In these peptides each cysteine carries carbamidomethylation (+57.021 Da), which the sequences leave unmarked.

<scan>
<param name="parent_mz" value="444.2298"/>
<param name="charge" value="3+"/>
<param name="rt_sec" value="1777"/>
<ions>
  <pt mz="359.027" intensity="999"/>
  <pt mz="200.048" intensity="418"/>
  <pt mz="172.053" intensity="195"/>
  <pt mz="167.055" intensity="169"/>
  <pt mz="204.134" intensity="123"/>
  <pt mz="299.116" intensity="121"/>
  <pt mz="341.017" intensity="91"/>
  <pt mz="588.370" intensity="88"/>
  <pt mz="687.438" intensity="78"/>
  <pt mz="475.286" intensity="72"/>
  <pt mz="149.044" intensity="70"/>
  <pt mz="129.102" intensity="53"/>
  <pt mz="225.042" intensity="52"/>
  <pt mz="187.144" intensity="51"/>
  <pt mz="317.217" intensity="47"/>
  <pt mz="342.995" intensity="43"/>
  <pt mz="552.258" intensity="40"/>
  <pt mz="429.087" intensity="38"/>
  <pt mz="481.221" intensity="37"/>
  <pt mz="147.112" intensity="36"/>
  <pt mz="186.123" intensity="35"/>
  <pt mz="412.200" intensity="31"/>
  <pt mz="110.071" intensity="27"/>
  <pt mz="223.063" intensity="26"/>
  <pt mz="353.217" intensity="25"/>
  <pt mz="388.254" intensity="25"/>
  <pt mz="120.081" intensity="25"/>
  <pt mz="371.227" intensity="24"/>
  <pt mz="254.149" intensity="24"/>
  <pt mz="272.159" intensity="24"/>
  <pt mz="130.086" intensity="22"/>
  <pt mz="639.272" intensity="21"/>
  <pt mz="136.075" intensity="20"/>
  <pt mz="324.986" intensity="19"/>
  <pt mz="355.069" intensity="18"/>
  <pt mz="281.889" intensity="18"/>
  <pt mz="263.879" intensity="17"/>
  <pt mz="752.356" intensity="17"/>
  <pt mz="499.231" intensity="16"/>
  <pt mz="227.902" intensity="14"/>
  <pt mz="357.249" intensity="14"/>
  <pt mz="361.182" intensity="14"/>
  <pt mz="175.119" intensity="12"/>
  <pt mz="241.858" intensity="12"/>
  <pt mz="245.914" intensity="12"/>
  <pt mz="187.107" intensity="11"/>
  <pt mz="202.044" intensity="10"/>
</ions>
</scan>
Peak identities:
ion	m/z
y1+	175.119
y3+	361.182
y5+	639.272
y6+	752.356
a2+	187.144
Imm-H	110.071
Imm-Y	136.075
Interpretation: TILNHLYDEGR (low, 50%)
Precursor neutral mass: 1329.668 Da

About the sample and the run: Digested with trypsin. Mass spectrometer: Q Exactive. Fragmentation method: HCD.